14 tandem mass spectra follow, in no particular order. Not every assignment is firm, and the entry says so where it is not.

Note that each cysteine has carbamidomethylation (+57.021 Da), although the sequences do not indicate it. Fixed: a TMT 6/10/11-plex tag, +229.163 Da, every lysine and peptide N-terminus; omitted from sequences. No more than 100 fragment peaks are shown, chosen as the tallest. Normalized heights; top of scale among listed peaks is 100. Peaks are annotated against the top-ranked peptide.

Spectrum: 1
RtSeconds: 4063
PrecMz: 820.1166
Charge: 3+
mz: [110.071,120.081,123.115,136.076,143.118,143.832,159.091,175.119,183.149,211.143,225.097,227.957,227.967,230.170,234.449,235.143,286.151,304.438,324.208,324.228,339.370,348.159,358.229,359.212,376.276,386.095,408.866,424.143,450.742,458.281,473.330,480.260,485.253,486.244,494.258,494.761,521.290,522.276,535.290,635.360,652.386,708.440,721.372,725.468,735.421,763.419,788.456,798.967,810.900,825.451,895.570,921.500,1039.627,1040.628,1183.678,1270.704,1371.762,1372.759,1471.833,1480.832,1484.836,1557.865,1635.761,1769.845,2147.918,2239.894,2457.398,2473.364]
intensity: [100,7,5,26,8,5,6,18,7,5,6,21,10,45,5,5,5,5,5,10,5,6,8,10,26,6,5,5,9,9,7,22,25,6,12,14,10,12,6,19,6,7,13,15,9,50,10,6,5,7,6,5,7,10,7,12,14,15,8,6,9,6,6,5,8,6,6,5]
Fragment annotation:
ion	m/z
y1	175.119
y6	725.468
y8	895.570
y10	1039.627
y12	1183.678
y13	1270.704
y14	1371.762
y16	1557.865
b1	359.212
b2	522.276
b3	635.360
b4	763.419
b5++	450.742
b6++	494.258
y2-NH3	286.151
y6-NH3	708.440
b6-H2O++	485.253
a4	735.421
int(LP-CO)	183.149
int(LP)	211.143
int(HS)	225.097
int(LPL)	324.228
immonium H	110.071
immonium Y	136.076
whole tag	230.170
b6++ iso1	494.761
y10 iso1	1040.628
y14 iso1	1372.759
Plausible peptides:
#1 EYLQHSVTSGSGSGLPLLVQR with an M+1 precursor: 99%
Molecular formula: C105[13C]4H178N29[15N]O34 | Precursor neutral mass: 2457.328 Da (M+1 peak)

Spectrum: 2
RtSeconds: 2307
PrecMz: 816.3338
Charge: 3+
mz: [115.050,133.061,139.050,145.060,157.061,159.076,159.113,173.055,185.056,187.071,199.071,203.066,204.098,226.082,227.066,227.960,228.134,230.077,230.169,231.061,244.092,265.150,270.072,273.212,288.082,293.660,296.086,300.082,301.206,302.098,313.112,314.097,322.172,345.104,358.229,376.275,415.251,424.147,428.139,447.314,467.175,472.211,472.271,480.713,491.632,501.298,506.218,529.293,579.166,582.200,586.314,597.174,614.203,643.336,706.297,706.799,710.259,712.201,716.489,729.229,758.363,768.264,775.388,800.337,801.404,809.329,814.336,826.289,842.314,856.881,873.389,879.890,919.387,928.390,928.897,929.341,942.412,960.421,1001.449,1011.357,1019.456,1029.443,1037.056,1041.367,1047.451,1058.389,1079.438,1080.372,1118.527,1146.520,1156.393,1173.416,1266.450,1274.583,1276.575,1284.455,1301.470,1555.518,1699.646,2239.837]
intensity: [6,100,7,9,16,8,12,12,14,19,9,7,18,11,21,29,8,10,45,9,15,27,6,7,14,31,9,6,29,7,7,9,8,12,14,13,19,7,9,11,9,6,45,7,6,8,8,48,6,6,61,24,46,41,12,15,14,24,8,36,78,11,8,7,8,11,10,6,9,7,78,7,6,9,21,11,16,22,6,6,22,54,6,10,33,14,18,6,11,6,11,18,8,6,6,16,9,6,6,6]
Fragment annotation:
ion	m/z
y1	133.061
y2	204.098
y4	428.139
y6	614.203
y7	729.229
y8	842.314
y9	929.341
y10	1058.389
y11	1173.416
y12	1301.470
b1	301.206
b2	358.229
b3	415.251
b4	472.271
b5	529.293
b6	586.314
b7	643.336
b8	758.363
b9	873.389
b10	960.421
b11	1047.451
b12	1146.520
b13	1274.583
y1-H2O	115.050
y2-NH3	187.071
y6-NH3	597.174
y7-NH3	712.201
y10-NH3	1041.367
y11-NH3	1156.393
y12-NH3	1284.455
b10-H2O	942.412
b11-H2O	1029.443
a1	273.212
a5	501.298
a11	1019.456
a12	1118.527
int(GD-CO)	145.060
int(SA)	159.076
int(GD)	173.055
int(DS-H2O)	185.056
int(DS)	203.066
int(VQ)	228.134
int(GGD)	230.077
int(DD)	231.061
int(QD)	244.092
int(GDD)	288.082
int(D[+21.9819]SA)	296.086
int(DGE)	302.098
int(GGDD)	345.104
whole tag	230.169
Plausible peptides:
#1 AGGGGGGDDSSVQDESLDGEDSAN with a sodium ion in place of a proton (+21.982 Da); the site is not settled: 90%
Precursor neutral mass: 2445.980 Da

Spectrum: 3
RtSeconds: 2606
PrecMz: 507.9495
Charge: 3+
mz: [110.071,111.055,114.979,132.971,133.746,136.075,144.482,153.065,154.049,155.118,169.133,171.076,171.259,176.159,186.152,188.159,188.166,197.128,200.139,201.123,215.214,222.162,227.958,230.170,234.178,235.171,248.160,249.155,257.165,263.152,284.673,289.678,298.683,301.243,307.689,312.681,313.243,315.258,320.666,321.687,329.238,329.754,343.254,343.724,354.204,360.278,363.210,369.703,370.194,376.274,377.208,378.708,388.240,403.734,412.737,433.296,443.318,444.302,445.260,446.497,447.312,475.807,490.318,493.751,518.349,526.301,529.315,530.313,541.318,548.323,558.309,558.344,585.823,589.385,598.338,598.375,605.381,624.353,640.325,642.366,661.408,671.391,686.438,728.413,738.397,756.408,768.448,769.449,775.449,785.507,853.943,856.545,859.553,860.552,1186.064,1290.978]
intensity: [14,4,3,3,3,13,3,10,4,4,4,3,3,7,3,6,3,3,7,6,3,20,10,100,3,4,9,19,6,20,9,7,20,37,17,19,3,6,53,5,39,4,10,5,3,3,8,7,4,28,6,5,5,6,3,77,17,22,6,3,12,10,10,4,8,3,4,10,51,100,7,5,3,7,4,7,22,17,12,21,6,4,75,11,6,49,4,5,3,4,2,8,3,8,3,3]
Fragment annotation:
ion	m/z
y1	376.274
y2	447.312
y3	518.349
y4	605.381
y5	768.448
b2	388.240
b3++	263.152
b4	640.325
b4++	320.666
b5++	377.208
y8-H2O++	558.309
immonium H	110.071
immonium Y	136.075
whole tag	230.170
y5 iso1	769.449
Plausible peptides:
#1 GTHDLYSAAK with an M+1 precursor: 90%
Molecular formula: C62[13C]8H111N15[15N]2O20 | Precursor neutral mass: 1520.827 Da (M+1 peak)

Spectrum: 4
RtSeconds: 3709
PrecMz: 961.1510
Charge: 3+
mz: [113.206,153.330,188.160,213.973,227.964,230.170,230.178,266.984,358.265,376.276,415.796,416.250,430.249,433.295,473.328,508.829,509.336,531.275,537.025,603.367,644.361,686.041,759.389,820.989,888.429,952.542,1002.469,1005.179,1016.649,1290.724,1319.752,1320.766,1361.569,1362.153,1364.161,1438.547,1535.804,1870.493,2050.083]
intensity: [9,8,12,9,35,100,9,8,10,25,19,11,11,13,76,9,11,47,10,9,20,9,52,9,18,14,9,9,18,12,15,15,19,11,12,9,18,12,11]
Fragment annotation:
ion	m/z
y1	376.276
y2	473.328
y3++	415.796
y5	1016.649
y5++	508.829
y8	1319.752
b1	416.250
b2	531.275
b3	644.361
b4	759.389
b5	888.429
b6	1002.469
b9	1361.569
y1-H2O	358.265
whole tag	230.170
y8 iso1	1320.766
Plausible peptides:
#1 WDLDENDEDVTSSEGEKPK with an M+1 precursor: 99%
Molecular formula: C115[13C]12H197N26[15N]3O46 | Precursor neutral mass: 2880.431 Da (M+1 peak)

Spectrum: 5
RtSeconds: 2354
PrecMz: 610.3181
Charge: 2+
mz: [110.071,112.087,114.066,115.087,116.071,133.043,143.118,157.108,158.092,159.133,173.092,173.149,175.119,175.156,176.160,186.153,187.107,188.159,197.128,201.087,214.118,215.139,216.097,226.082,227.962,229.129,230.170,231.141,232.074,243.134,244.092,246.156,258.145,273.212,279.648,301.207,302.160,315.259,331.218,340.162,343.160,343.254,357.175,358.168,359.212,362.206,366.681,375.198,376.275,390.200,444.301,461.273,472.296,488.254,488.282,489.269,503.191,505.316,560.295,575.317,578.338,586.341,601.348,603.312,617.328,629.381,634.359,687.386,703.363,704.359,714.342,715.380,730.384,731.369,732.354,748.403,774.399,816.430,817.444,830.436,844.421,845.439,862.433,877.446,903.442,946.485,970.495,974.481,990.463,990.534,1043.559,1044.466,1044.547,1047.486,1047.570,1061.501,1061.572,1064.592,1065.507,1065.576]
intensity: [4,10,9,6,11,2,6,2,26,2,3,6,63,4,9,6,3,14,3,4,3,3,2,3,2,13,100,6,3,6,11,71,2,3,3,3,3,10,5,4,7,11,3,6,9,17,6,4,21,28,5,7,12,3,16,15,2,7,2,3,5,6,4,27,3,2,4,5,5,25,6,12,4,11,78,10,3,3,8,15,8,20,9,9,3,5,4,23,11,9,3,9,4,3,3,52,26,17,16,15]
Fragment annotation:
ion	m/z
y1	175.119
y2	246.156
y3	375.198
y4	488.282
y5	617.328
y6	731.369
y7	830.436
b1	390.200
b2	489.269
b3	603.312
b4	732.354
b5	845.439
b6	974.481
y1-H2O	157.108
y1-NH3	158.092
y2-NH3	229.129
y3-NH3	358.168
b4-H2O	714.342
a1	362.206
a2	461.273
a3	575.317
a4	704.359
a5	817.444
a6	946.485
int(EA-CO)	173.092
int(EA)	201.087
int(VN)	214.118
int(EI-CO)	215.139
int(NE-CO)	216.097
int(NE-H2O)	226.082
int(EI)	243.134
int(NE)	244.092
int(VNE)	343.160
int(NEI)	357.175
immonium R-NH3	112.087
immonium C(cam)	133.043
whole tag	230.170
Plausible peptides:
#1 CVNEIEAR: 99%
Molecular formula: C47[13C]4H87N14[15N]O17S | Mass error: -1.1 ppm | Precursor neutral mass: 1218.622 Da

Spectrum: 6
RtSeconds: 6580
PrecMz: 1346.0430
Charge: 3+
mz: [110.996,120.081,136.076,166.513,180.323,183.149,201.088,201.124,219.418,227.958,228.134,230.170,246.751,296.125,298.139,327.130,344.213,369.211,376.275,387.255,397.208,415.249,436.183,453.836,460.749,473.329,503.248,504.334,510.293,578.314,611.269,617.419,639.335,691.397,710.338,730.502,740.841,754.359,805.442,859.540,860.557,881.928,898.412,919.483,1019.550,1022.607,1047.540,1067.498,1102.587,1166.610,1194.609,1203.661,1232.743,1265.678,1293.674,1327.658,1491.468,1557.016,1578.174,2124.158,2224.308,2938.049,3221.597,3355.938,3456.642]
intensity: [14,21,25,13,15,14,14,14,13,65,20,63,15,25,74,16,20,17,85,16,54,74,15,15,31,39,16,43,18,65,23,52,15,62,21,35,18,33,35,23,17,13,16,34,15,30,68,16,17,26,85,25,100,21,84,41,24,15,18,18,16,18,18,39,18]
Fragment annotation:
ion	m/z
y1	376.275
y2	504.334
y3	617.419
y4	730.502
y5	859.540
y6	1022.607
y8	1232.743
b1	344.213
b2	415.249
b3	578.314
b4	691.397
b5	805.442
b6	919.483
b7	1047.540
b8	1194.609
b9	1293.674
a2	387.255
a7	1019.550
a8	1166.610
a9	1265.678
int(AE)	201.088
int(IN)	228.134
int(EPA)	298.139
int(PAEV)	397.208
int(PLYE)	503.248
int(PAEVL)	510.293
int(PSEPAE)	611.269
int(PAEVLE)	639.335
immonium F	120.081
immonium Y	136.076
whole tag	230.170
Plausible peptides:
#1 NAYINNQFVPSEPAEVLEDVQNTPLYEILQK with an M+2 precursor: 75%
#2 NAYINNQFVPSEPAEVLEDVQN[+0.9840]TPLYEILQK with an M+1 precursor: 15%
#3 NAYINNQFVPSEPAEVLEDVQ[+0.9840]NTPLYEILQK with an M+1 precursor: 5%
The 1 Da shift has two readings: isotope or deamidation.
Precursor neutral mass: 4035.107 Da (M+2 peak)

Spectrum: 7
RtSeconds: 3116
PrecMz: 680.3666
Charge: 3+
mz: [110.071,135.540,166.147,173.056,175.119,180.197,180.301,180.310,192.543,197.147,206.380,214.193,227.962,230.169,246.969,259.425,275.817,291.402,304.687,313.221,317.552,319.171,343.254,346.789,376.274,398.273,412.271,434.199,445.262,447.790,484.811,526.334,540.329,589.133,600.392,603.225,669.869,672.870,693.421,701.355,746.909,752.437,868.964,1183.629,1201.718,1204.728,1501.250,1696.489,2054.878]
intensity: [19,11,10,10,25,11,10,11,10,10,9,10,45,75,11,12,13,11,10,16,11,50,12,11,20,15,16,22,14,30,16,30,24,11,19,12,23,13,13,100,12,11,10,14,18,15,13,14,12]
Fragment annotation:
ion	m/z
y1	175.119
y3	319.171
y4	434.199
y7	701.355
b6++	412.271
b7++	447.790
b9++	540.329
b12++	669.869
b14++	746.909
b5-NH3	693.421
whole tag	230.169
Plausible peptides:
#1 RGPIGLAGQSGDPGLN[+0.9840]GSR: 60%
Precursor neutral mass: 2038.078 Da

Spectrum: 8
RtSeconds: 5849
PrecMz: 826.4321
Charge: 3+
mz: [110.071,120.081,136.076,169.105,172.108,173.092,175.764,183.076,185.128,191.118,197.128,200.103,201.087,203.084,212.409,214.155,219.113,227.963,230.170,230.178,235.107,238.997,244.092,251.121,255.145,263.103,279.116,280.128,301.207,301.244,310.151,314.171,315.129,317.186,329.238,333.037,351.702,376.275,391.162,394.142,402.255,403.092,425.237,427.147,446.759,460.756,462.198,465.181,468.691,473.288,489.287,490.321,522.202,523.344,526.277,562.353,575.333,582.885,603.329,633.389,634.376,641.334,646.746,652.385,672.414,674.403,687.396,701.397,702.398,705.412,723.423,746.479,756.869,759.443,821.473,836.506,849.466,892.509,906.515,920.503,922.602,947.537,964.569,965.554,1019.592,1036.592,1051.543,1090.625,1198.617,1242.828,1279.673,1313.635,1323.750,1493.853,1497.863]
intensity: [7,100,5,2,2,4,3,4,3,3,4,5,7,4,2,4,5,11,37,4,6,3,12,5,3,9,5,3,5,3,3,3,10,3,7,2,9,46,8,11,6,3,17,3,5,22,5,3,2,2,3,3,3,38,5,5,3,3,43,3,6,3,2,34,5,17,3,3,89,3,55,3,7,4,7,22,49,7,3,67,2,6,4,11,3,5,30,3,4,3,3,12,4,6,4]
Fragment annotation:
ion	m/z
y1	376.275
y2	523.344
y3	652.385
y4	723.423
y5	836.506
y6	965.554
y7	1036.592
y9	1279.673
b1	301.207
b2	402.255
b3	489.287
b4	603.329
b5	702.398
b6	849.466
b7	920.503
b8	1051.543
b9	1198.617
b10	1313.635
y3-H2O	634.376
y4-H2O	705.412
y6-H2O	947.537
a4	575.333
a5	674.403
a6	821.473
a7	892.509
int(QA-CO)	172.108
int(AQ[+0.9840]-CO)	173.092
int(IA)	185.128
int(FA-CO)	191.118
int(QA)	200.103
int(AQ[+0.9840])	201.087
int(AM)	203.084
int(FA)	219.113
int(FD-CO)	235.107
int(DQ)	244.092
int(MF-CO)	251.121
int(FD)	263.103
int(MF)	279.116
int(AQ[+0.9840]I)	314.171
int(DQA)	315.129
int(FDQ)	391.162
int(MFD)	394.142
int(FDQA)	462.198
int(AMFD)	465.181
int(MFDQ)	522.202
immonium F	120.081
whole tag	230.170
Plausible peptides:
#1 ATSNVFAMFDQAQ[+0.9840]IAEFK: 98%
Molecular formula: C107[13C]8H175N23[15N]2O33S | Mass error: +1.2 ppm | Precursor neutral mass: 2476.274 Da

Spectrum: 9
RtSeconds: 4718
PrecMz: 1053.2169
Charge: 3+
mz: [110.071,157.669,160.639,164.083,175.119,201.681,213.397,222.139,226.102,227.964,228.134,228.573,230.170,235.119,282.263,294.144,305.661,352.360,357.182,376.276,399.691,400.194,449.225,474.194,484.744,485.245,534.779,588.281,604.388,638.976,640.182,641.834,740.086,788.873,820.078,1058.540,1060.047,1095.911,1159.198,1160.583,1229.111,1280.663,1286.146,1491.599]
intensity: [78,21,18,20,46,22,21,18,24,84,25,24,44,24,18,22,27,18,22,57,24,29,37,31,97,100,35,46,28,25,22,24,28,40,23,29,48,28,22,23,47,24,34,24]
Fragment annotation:
ion	m/z
y1	376.276
y3	604.388
b3++	305.661
b5++	399.691
b6++	449.225
b7++	484.744
b10	1280.663
int(GVA)	228.134
immonium H	110.071
whole tag	230.170
b5++ iso1	400.194
b7++ iso1	485.245
Plausible peptides:
#1 QDHMGVAVVNIPLNNYYTEYEVK with an M+3 precursor: 75%
Precursor neutral mass: 3156.629 Da (M+3 peak)

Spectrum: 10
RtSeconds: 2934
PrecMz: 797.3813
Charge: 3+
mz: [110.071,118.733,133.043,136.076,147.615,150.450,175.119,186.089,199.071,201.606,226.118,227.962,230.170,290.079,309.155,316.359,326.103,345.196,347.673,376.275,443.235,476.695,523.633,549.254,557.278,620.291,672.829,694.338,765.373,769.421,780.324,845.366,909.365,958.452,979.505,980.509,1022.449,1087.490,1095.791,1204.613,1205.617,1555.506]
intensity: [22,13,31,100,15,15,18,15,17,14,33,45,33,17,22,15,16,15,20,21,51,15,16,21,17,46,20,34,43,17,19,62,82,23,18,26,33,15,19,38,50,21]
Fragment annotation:
ion	m/z
y1	175.119
y4	443.235
y5	557.278
y6	694.338
y6++	347.673
y7	765.373
y9	979.505
y11	1204.613
b1	345.196
b3	549.254
b4	620.291
b5	780.324
b6	909.365
b7	1022.449
b6-CH4SO	845.366
b7-CH4SO	958.452
int(PQ)	226.118
int(CE)	290.079
immonium H	110.071
immonium C(cam)	133.043
immonium Y	136.076
whole tag	230.170
y9 iso1	980.509
y11 iso1	1205.617
Plausible peptides:
#1 DM[+15.9949]GACEIYPQTIAHNPNGR with an M+1 precursor: 99%
Molecular formula: C97[13C]4H158N29[15N]O33S2 | Precursor neutral mass: 2389.122 Da (M+1 peak)

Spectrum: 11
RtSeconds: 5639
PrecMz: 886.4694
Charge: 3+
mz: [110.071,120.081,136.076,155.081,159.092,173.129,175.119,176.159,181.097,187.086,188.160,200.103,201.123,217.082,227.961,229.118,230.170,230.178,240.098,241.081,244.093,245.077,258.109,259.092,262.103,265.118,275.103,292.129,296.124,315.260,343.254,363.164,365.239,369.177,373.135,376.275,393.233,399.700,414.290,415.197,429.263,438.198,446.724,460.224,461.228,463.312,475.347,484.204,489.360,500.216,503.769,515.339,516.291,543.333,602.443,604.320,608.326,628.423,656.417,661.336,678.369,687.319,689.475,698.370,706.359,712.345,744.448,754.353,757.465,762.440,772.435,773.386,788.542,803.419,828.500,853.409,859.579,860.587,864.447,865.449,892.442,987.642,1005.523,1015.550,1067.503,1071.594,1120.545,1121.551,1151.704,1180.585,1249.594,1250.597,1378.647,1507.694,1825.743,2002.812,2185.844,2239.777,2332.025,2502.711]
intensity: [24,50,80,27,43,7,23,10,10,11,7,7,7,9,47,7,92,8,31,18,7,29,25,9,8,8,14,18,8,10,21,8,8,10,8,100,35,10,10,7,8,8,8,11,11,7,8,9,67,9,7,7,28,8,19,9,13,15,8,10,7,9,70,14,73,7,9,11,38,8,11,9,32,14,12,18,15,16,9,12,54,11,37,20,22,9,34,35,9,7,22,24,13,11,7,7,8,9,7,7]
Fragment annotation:
ion	m/z
y1	376.275
y2	489.360
y3	602.443
y4	689.475
y5	788.542
y6	859.579
y7	987.642
b1	393.233
b4	706.359
b5	892.442
b6	1005.523
b7	1120.545
b8	1249.594
a1	365.239
a4	678.369
a5	864.447
int(YQA)	363.164
int(DEQ)	373.135
int(WID)	415.197
int(PSEW)	500.216
immonium Y	136.076
immonium W	159.092
whole tag	230.170
y6 iso1	860.587
a5 iso1	865.449
b7 iso1	1121.551
b8 iso1	1250.597
Plausible peptides:
#1 YPSEWIDEQEYQAVSLIK with an M+1 precursor: 90%
#2 YPSEWIDEQ[+0.9840]EYQAVSLIK: 5%
The 1 Da shift has two readings: isotope or deamidation.
Molecular formula: C117[13C]8H188N24[15N]2O37 | Precursor neutral mass: 2656.386 Da (M+1 peak)

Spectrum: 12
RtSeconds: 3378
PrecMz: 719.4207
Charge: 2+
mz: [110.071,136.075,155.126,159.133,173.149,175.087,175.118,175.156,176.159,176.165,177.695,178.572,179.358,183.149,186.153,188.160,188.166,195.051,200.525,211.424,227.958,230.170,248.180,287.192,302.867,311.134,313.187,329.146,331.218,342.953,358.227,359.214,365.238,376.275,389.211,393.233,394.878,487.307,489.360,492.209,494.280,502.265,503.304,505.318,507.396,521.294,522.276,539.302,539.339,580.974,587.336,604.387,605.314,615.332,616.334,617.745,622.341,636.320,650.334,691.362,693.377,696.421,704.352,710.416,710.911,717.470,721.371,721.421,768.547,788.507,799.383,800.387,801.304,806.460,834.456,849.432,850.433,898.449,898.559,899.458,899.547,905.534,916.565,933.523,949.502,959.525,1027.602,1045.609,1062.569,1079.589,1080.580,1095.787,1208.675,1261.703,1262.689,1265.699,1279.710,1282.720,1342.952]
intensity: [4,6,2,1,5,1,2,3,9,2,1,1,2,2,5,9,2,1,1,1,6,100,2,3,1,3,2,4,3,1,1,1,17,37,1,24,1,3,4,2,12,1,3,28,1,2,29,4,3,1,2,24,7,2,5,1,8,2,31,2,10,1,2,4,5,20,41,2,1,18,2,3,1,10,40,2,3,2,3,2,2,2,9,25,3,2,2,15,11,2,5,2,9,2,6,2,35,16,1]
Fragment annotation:
ion	m/z
y1	376.275
y2	505.318
y3	604.387
y4	717.470
y5	788.507
y6	916.565
y7	1045.609
b1	393.233
b2	522.276
b3	650.334
b4	721.371
b5	834.456
b6	933.523
b7	1062.569
y2-H2O	487.307
y6-H2O	898.559
y6-NH3	899.547
y7-H2O	1027.602
b4-NH3	704.352
a1	365.238
a2	494.280
a3	622.341
a4	693.377
a5	806.460
a6	905.534
p-H2O++	710.416
p-NH3++	710.911
int(QAL)	313.187
int(Q[+0.9840]QA)	329.146
immonium Y	136.075
whole tag	230.170
Plausible peptides:
#1 YQ[+0.9840]QALVEK: 99%
Molecular formula: C60[13C]8H110N12[15N]2O19 | Mass error: -0.9 ppm | Precursor neutral mass: 1436.827 Da

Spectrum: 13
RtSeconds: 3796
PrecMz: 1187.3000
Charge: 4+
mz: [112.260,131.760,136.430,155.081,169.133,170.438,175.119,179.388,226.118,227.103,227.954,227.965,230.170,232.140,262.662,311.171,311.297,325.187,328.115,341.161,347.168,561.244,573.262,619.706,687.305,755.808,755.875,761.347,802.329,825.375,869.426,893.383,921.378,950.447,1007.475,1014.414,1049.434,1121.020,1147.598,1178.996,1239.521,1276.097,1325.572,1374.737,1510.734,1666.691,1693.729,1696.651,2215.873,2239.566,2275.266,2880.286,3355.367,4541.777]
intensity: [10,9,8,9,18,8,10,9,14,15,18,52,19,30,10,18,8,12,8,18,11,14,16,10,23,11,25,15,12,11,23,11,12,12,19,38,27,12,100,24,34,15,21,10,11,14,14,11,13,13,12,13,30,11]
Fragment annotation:
ion	m/z
y1	175.119
y2	232.140
y3	347.168
y5	573.262
y6	687.305
y7	802.329
y9	1014.414
y11	1239.521
b10	1510.734
b10++	755.875
b13++	950.447
b14++	1007.475
int(PVN)	311.171
int(PVQ)	325.187
int(PDD)	328.115
int(PWG)	341.161
whole tag	230.170
Plausible peptides:
#1 EREQQQPEQQPEYNPEPVNPWGYPVQEPQPDDNPEDGR with an M+1 precursor: 50%
#2 EREQQQPEQQPEYNPEPVN[+0.9840]PWGYPVQEPQPDDNPEDGR: 20%
#3 EREQQQPEQQPEYN[+0.9840]PEPVNPWGYPVQEPQPDDNPEDGR: 10%
The 1 Da shift has two readings: isotope or deamidation.
Precursor neutral mass: 4745.171 Da (M+1 peak)

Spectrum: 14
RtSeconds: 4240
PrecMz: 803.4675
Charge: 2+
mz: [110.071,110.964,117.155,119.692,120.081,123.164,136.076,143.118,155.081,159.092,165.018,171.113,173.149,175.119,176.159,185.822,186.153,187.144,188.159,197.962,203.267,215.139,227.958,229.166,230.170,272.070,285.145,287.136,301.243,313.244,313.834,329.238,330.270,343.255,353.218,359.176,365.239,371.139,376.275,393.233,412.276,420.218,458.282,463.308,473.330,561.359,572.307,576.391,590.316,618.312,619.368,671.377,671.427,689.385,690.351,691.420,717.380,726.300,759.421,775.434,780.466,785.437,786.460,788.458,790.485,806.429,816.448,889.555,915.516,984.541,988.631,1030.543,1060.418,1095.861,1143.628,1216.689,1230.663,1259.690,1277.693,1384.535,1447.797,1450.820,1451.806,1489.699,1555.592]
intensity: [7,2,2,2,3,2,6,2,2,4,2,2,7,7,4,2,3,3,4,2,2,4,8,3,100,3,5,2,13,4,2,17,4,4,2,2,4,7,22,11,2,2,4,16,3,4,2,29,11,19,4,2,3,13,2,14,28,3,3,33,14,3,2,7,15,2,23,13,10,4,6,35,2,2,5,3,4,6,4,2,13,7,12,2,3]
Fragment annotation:
ion	m/z
y1	376.275
y2	463.308
y3	576.391
y4	691.420
y5	790.485
y6	889.555
y7	988.631
y9	1277.693
b1	329.238
b2	458.282
b3	618.312
b4	717.380
b5	816.448
b6	915.516
b7	1030.543
b8	1143.628
b9	1230.663
y9-H2O	1259.690
a1	301.243
a3	590.316
a4	689.385
a5	788.458
int(CVV)	359.176
whole tag	230.170
Plausible peptides:
#1 VT[+27.9949]CVVVDISK: 90%
Molecular formula: C65[13C]8H126N14[15N]2O21S | Mass error: -0.5 ppm | Precursor neutral mass: 1604.920 Da

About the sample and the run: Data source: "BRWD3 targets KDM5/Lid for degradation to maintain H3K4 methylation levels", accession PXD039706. Organism of origin: Drosophila melanogaster. The sample: material: embryos; time: 18-24 h after egg laying; extract: anti-HA immunoprecipitation; mixed conditions: BRWD3-HA IP and Oregon-R control IP, 3 replicates each. Proteins were digested with trypsin. Acquired on Orbitrap Fusion with HCD.